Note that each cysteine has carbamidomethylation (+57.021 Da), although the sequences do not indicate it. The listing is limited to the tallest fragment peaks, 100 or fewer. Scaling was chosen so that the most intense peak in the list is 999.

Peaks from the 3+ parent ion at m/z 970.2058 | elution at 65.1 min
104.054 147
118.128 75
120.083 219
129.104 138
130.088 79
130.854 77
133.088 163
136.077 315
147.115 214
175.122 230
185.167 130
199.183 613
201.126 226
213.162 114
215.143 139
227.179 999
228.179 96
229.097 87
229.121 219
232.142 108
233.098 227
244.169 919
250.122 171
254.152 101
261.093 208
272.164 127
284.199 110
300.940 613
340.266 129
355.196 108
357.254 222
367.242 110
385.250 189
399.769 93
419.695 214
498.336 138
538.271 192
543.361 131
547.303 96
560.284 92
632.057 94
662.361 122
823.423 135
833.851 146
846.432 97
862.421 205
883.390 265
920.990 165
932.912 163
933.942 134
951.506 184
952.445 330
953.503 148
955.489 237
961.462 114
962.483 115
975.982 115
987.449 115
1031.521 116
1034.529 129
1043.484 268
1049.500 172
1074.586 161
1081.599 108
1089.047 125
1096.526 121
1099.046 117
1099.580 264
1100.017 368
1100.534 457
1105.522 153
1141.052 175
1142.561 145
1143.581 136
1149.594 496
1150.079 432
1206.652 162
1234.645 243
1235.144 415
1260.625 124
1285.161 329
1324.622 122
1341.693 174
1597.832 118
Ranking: {"LLLTGLTEQVELFQQGHETIDSVLPK": "99%"}
Molecular formula: C131H214N32O42; Monoisotopic mass: 2907.5593 Da; Share of listed intensity explained: 39%; Bond coverage: 13 of 25; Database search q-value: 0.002; Source protein: Class I SAM-dependent methyltransferase (RAK27_15310, A0AAW9KD34); Position in protein: 64-89; Species: Carnobacterium maltaromaticum; Neutral mass: 2907.596 Da
Peak assignments:
- imm. F, 120.083
- y1-H2O, 129.104
- y1-NH3, 130.088
- y1, 147.115
- a2, 199.183
- b2, 227.179
- y2, 244.169
- int. LTG-H2O, 254.152
- int. LTG, 272.164
- b3, 340.266
- y3, 357.254
- int. LLTG, 385.250
- b5, 498.336
- y5, 543.361
- y12(2+), 662.361
- y16(2+), 920.990
- y18(2+), 1034.529
- y19(2+), 1099.046
- y20-NH3(2+), 1141.052
- y20(2+), 1149.594
- y22(2+), 1234.645
- y22(2+) 13C, 1235.144
- y23(2+), 1285.161
- y24(2+), 1341.693

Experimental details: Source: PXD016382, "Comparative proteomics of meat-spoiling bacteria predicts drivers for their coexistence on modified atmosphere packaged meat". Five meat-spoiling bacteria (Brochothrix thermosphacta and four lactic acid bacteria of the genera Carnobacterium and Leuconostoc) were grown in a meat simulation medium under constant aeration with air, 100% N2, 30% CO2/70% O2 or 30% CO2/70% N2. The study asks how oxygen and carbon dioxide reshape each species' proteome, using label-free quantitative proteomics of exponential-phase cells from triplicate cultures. Recorded for this sample: material: bacterial cells; medium: meat simulation medium; time: exponential growth phase. Proteins were subjected to digestion with trypsin. Acquired on Q Exactive HF-X with HCD.